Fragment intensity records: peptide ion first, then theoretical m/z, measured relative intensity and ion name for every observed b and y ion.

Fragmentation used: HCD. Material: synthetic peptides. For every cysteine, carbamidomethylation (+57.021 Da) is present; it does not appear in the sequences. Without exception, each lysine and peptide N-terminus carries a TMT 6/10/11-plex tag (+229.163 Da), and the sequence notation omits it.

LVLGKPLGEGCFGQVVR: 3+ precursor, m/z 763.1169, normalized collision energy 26
175.12 29 y1
274.19 2 y2
343.25 32 b1
373.26 2 y3
442.32 23 b2
485.35 100 b5^2
533.87 3 b6^2
555.41 14 b3
558.34 3 y5
590.42 29 b7^2
612.43 3 b4
618.93 8 b8^2
659.83 8 y12^2
683.45 40 b9^2
705.40 4 y6
711.96 4 b10^2
791.97 9 b11^2
865.51 5 b12^2
866.97 17 y14^2
894.02 3 b13^2
922.46 11 y8
923.51 20 y15^2
958.05 12 b14^2
973.05 25 y16^2
1007.58 10 b15^2
1051.50 2 y9
1057.12 16 b16^2
1108.52 8 y10
1318.66 17 y12

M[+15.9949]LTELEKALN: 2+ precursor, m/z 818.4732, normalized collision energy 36
133.06 8 y1
246.14 6 y2
377.21 95 b1
490.29 28 b2
591.34 15 b3
660.39 64 b7^2
674.44 82 y4
695.90 100 b8^2
752.45 66 b9^2
803.48 44 y5
833.46 14 b5
916.57 41 y6
962.51 16 b6
1045.61 46 y7
1146.66 41 y8
1259.74 32 y9

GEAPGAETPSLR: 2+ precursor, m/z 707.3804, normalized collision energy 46
175.12 72 y1
287.19 30 b1
288.20 11 y2
375.24 3 y3
416.23 100 b2
472.29 29 y4
487.27 60 b3
573.34 25 y5
584.32 6 b4
641.35 48 b5
702.38 2 y6
712.38 33 b6
773.42 2 y7
830.44 6 y8
841.43 29 b7
927.49 20 y9
942.47 7 b8
998.53 12 y10
1039.53 1 b9
1126.56 1 b10
1127.57 2 y11

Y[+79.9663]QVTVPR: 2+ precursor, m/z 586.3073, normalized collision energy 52
175.12 78 y1
272.17 78 y2
371.24 15 y3
472.29 11 y4
473.20 80 b1
571.36 5 y5
601.26 100 b2
700.33 24 b3
801.37 5 b4

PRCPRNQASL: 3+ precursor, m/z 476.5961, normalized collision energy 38
132.10 88 y1
219.13 75 y2
242.17 53 b2^2
322.18 16 b3^2
418.23 25 y4
505.78 100 b6^2
569.81 47 b7^2
605.33 20 b8^2
785.43 24 y7

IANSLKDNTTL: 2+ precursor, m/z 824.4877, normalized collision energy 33
233.15 2 y2
343.25 41 b1
414.29 19 b2
528.33 12 b3
543.36 19 b6^2
600.87 100 b7^2
615.37 7 b4
657.89 27 b8^2
708.42 39 b9^2
728.45 9 b5
758.94 35 b10^2
920.53 8 y6
1033.61 4 y7
1085.71 1 b6
1120.64 6 y8
1234.68 7 y9
1305.72 20 y10

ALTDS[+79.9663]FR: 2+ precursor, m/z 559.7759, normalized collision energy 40
175.12 100 y1
301.21 36 b1
322.19 32 y2
414.29 38 b2
515.34 25 b3
630.37 30 b4

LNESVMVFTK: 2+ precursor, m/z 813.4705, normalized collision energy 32
343.25 71 b1
376.28 69 y1
457.30 34 b2
477.32 61 y2
585.33 2 y8^2
586.34 61 b3
624.39 100 y3
673.37 58 b4
723.46 52 y4
772.44 74 b5
854.50 76 y5
903.48 86 b6
953.57 28 y6
1002.55 84 b7
1040.60 48 y7
1149.62 36 b8
1169.64 17 y8
1250.67 16 b9
1283.69 54 y9

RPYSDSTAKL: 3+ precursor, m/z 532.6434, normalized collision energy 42
132.10 6 y1
193.64 10 b1^2
242.17 2 b2^2
323.70 4 b3^2
367.21 6 b4^2
386.27 25 b1
424.73 100 b5^2
468.24 8 b6^2
489.36 46 y2
518.77 10 b7^2
554.29 9 b8^2
560.40 47 y3
661.44 16 y4
733.42 4 b4
748.48 28 y5
848.45 15 b5
863.50 5 y6
935.48 3 b6
950.54 5 y7
1036.53 6 b7
1107.56 6 b8
1210.65 3 y9